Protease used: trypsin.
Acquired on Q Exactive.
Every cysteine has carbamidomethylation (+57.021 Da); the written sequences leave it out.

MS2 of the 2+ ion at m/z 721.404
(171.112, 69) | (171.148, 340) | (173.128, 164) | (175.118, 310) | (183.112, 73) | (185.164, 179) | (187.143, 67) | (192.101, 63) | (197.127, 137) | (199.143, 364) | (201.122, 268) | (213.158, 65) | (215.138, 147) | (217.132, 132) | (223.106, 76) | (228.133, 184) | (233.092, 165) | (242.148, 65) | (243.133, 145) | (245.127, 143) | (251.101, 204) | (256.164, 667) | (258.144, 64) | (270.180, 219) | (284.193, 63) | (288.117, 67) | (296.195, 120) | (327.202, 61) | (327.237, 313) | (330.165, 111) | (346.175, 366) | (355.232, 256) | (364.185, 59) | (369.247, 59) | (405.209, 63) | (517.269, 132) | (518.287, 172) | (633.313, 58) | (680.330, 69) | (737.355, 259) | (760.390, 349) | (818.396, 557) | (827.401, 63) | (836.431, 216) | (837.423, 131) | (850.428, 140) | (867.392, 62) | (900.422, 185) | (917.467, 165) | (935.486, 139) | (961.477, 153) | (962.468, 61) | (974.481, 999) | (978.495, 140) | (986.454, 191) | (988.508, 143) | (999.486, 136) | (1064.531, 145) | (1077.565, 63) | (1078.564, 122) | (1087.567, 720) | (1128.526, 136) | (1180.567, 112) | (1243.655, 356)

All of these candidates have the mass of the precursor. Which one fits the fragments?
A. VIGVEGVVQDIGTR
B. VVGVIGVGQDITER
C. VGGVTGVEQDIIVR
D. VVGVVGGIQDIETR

B - VVGVIGVGQDITER.

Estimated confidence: 99%
Fragment matches:
- 171.112: IG internal
- 171.148: a2
- 175.118: y1
- 185.164: VI-28 internal
- 187.143: IT-28 internal
- 197.127: IT-18 internal
- 199.143: b2
- 213.158: VI internal
- 215.138: IT internal
- 256.164: b3
- 270.180: GVI internal
- 327.202: GVIG internal
- 327.237: a4
- 330.165: DIT internal
- 355.232: b4
- 369.247: VGVI internal
- 405.209: y3
- 518.287: y4
- 633.313: y5
- 818.396: y7
- 917.467: y8
- 974.481: y9
- 1087.567: y10
- 1243.655: y12